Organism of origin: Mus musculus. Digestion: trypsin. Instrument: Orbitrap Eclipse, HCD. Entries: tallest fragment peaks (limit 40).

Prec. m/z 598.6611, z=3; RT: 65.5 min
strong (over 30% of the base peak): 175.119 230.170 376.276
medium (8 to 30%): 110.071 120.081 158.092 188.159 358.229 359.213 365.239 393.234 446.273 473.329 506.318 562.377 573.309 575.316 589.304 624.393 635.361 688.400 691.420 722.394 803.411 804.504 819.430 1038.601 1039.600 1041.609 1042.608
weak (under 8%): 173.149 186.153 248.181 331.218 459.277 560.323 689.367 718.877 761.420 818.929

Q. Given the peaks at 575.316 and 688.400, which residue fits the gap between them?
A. The distance between the peaks is 113.084, which fits the residue mass of leucine or isoleucine (L/I), 113.084.

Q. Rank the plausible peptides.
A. (tmt)-QTTENFRLESLAR - 99%

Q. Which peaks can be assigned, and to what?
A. 120.081: Imm-F | 158.092: y1-NH3+ | 175.119: y1+ | 230.170: tag ion | 358.229: b1+ | 446.273: y4+ | 459.277: b2+ | 560.323: b3+ | 575.316: y5+ | 688.400: y6+ | 689.367: b4+ | 718.877: y12++ | 803.411: b5+

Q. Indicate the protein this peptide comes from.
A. Rho GTPase-activating protein 39 (Arhgap39, P59281), residues 784 to 796.

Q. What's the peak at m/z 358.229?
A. The peak at m/z 358.229 is b1+: the first residue (Q), charge 1+.

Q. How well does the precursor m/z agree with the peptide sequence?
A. Calculated m/z 598.6618 implies an error of -1.1 ppm.